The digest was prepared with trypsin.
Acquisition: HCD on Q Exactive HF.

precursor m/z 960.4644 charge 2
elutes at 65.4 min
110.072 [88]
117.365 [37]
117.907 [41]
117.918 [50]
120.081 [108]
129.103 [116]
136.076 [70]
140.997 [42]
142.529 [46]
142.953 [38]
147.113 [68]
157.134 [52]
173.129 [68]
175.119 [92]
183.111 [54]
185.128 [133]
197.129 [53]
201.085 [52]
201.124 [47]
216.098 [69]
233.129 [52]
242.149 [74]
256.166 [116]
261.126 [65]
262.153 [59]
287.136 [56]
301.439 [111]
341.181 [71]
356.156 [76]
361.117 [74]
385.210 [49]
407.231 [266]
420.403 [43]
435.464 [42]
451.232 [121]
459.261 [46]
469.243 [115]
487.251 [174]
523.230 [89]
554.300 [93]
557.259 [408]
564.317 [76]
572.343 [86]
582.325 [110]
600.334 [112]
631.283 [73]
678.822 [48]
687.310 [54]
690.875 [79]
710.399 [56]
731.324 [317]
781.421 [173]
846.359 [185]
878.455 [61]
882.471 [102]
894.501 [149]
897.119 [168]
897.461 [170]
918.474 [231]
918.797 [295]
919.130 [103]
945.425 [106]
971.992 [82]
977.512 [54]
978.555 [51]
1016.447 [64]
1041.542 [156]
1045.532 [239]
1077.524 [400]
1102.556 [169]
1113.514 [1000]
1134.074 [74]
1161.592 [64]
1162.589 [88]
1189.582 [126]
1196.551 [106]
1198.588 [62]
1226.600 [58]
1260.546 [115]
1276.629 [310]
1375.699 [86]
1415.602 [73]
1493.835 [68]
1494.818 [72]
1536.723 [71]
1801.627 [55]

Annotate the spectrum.
147.113 [y1 +K]; 407.231 [y3 +PY]; 554.300 [y4 +F]; 882.471 [y8]; 1045.532 [y9 +Y]; 1102.556 [y10 +G]; 1189.582 [y11 +S]; 1276.629 [y12 +S]; 1375.699 [y13 +V]; 185.128 [b2 +LA]; 256.166 [b3 +A]; 385.210 [b4 +E]; 129.103 [y1-18]; 157.134 [a2]; 216.098 [int(SGA)]; 242.149 [int(GAL)]; 361.117 [int(AEC(+57.02))]; 120.081 [immonium F]; 136.076 [immonium Y]

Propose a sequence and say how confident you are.
LAAEC(+57.02)VSSGYSGALFPYK [very strong, 99%]

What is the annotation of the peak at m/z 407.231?
m/z 407.231 = y3; the last 3 residues (PYK), charge 1+.

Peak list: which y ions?
y1, y3, y4, y8, y9, y10, y11, y12 and y13.

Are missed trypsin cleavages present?
No missed cleavages.